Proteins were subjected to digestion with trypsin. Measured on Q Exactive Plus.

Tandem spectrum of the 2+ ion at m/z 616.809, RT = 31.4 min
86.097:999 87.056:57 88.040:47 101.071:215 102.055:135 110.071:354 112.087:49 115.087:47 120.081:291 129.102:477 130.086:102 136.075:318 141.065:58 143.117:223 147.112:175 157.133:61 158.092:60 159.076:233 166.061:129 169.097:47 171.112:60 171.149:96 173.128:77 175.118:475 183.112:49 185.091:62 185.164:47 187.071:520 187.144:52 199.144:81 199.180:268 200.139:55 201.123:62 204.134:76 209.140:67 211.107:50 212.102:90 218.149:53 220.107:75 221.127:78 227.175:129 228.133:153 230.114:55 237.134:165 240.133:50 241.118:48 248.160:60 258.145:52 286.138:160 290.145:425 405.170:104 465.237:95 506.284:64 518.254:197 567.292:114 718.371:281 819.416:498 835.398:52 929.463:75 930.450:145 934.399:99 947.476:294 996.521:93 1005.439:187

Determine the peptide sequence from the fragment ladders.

Since the precursor at m/z 616.809 has charge 2+, its neutral mass is 1231.603 Da.

From the C-terminus, the y series, with water plus one proton (19.018) as its origin:
y1 175.118: +156.100 = R
y2 290.145: +115.027 = D
y3 405.170: +115.025 = D
y4 518.254: +113.084 = L/I
y6 718.371: +200.117 = a gap that fits L/I + S, or T + V (order open)
y7 819.416: +101.045 = T
y8 947.476: +128.060 = Q
Interval from the last y ion to the full peptide (MH+): 285.13 = a gap that fits E + R, or V + W (order open)

b fragments, read from the N-terminus, starting with one proton (1.007):
b(n) 187.071: +186.064 = a gap that fits W, or A + D, or E + G (order open)
b(n) 286.138: +99.067 = V

These steps get as far as {186.064}VQT{200.117}LDDR, leaving the gaps open. Leu and Ile weigh the same, so both are written L.

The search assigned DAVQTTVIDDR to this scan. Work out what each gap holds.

186.064: DA, 186.064 by calculation
200.117: TV, 200.116 by calculation
Its calculated mass is 1231.604 Da, and the precursor gives 1231.603.

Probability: 99%
Identified fragments: 175.118: y1+ +R; 290.145: y2+ +D; 405.170: y3+ +D; 518.254: y4+ +I; 718.371: y6+ +TV; 819.416: y7+ +T; 947.476: y8+ +Q; 187.071: b2+ +DA; 286.138: b3+ +V; 158.092: y1-NH3+; 929.463: y8-H2O+; 930.450: y8-NH3+; 465.237: y8-H2O++; 88.040: a1+; 159.076: a2+; 258.145: a3+; 143.117: internal AV-CO; 171.112: internal AV; 173.128: internal TV-CO; 183.112: internal TV-H2O; 200.139: internal VQ-CO; 201.123: internal TV; 212.102: internal QT-H2O; 228.133: internal VQ; 230.114: internal QT; 86.097: immonium L/I; 101.071: immonium Q; 112.087: immonium R-NH3